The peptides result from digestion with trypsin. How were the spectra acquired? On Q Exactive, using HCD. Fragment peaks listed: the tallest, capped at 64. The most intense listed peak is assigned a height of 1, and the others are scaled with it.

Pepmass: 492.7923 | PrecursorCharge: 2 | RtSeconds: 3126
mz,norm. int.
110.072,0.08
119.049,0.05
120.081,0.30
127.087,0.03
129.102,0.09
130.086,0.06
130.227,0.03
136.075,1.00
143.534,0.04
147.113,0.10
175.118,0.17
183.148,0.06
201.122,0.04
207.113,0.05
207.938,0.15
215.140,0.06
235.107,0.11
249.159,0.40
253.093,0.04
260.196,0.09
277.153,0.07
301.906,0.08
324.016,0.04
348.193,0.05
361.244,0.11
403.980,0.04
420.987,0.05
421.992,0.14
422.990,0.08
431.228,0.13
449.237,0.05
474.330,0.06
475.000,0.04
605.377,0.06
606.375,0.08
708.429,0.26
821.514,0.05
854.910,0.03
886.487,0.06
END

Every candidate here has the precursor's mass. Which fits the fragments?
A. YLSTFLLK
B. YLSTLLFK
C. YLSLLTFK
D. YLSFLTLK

D

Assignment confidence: 0.99
Identified fragments:
120.081	imm(F)
129.102	y1-H2O
130.086	y1-NH3
136.075	imm(Y)
147.113	y1
201.122	internal LS
207.113	internal SF-CO
215.140	internal LT
235.107	internal SF
249.159	a2
260.196	y2
277.153	b2
348.193	internal LSF
361.244	y3
449.237	internal SFLT
474.330	y4
708.429	y6
821.514	y7